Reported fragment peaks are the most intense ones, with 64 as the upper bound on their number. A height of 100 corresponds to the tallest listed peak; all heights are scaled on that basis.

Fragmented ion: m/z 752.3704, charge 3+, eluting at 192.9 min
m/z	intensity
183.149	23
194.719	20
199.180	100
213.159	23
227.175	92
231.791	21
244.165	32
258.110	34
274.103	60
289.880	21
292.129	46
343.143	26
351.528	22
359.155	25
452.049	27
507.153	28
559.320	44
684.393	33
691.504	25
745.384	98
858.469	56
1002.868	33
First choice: YQFGALEMVTQEIADELAAR
Confidence: 0.60
Not ruled out: something unlisted (confidence 0.40)
Identified fragments: 292.13 b2 | 359.16 TQE internal | 559.32 y5 | 745.38 y7 | 858.47 y8

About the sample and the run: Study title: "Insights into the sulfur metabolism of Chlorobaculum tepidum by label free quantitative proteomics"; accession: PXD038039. Origin (species): Chlorobaculum tepidum TLS. Sample conditions: material: whole cell lysate; time: 40 hours post incubation. Protein cleavage by trypsin. The method of fragmentation was HCD.